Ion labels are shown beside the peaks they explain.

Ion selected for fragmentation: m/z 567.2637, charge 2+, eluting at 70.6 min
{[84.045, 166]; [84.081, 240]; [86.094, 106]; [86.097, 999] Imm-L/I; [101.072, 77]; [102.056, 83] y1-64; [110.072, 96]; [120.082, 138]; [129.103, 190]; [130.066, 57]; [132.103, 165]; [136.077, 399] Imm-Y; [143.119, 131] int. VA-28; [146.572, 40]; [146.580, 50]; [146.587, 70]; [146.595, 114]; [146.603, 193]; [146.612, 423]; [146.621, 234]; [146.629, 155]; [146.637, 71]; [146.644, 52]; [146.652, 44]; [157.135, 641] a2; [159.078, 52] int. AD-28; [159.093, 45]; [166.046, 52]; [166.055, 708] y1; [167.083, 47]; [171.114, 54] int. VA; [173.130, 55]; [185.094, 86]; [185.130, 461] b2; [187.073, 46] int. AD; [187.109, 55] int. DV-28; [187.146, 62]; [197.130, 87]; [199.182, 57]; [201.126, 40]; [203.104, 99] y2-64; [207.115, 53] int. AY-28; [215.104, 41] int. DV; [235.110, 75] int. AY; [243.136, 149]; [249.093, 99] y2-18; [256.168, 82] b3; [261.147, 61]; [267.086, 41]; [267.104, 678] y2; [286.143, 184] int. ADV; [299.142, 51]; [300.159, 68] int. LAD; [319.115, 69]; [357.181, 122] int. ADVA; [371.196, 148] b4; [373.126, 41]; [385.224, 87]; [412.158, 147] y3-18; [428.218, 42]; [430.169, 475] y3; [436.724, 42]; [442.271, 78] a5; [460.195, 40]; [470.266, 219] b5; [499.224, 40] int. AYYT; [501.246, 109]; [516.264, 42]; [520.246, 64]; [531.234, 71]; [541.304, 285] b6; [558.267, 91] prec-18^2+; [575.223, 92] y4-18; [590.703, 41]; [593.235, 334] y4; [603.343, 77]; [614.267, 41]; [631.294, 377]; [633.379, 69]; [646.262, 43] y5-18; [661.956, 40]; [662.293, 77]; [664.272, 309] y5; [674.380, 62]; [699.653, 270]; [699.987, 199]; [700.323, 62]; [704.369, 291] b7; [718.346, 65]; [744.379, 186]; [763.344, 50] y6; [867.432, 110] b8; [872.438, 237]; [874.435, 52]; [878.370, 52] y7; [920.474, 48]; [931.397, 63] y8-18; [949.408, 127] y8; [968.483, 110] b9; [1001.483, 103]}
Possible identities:
#1 ALADVAYYTM(+15.99) 99%
Mass error: +1.6 ppm
Share of listed intensity explained: 57%
Cleavages seen: 8 of 9
Organism: Homo sapiens
Measured neutral mass: 1132.513 Da
Order not fixed by the main ion series: A1-L2

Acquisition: In terms of species, the sample is from Homo sapiens. The sample: run type: fraction series; strain: SK-N-MC expressing HLA-A*02:01; material: cells; health: Ewing sarcoma; treatment: interferon gamma; dose: 100 IU/mL; time: 24 h; extract: HLA class I peptides (bb7.2 immunoprecipitation); fraction: 3. Note that the peptides were measured with no protease digestion. The fragmentation method was HCD, and the measurements were made on Orbitrap Fusion.